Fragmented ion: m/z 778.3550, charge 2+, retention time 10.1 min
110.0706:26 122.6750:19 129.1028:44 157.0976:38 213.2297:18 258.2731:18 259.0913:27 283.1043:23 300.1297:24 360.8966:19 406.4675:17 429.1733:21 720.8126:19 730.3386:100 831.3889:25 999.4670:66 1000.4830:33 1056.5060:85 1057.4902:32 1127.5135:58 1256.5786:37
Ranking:
1) NGQEAGPATPTSTTSH, probable
Mods: none
Error: +2.8 ppm
Share of listed intensity explained: 62%
Bonds covered: 6 of 15
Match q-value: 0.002
Neutral mass: 1554.695 Da
Peptide ends: one end was not made by the enzyme
Order taken from the database: N1-Q3, P7-A8, P10-H16
Fragment assignments: 110.0706 -> H immonium; 283.1043 -> b3-NH3; 300.1297 -> b3; 429.1733 -> b4; 730.3386 -> y7; 831.3889 -> y8; 999.4670 -> y10; 1056.5060 -> y11; 1127.5135 -> y12; 1256.5786 -> y13

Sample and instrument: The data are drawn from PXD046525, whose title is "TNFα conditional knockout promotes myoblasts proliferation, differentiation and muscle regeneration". In terms of species, the sample is from Mus musculus. The sample: material: primary myoblasts; genotype: floxed control (Tnf flox); time: 2 days differentiation; extract: nuclear protein fraction. Peptides were generated by digestion with trypsin. Acquisition details: instrument Orbitrap Exploris 480, fragmentation HCD.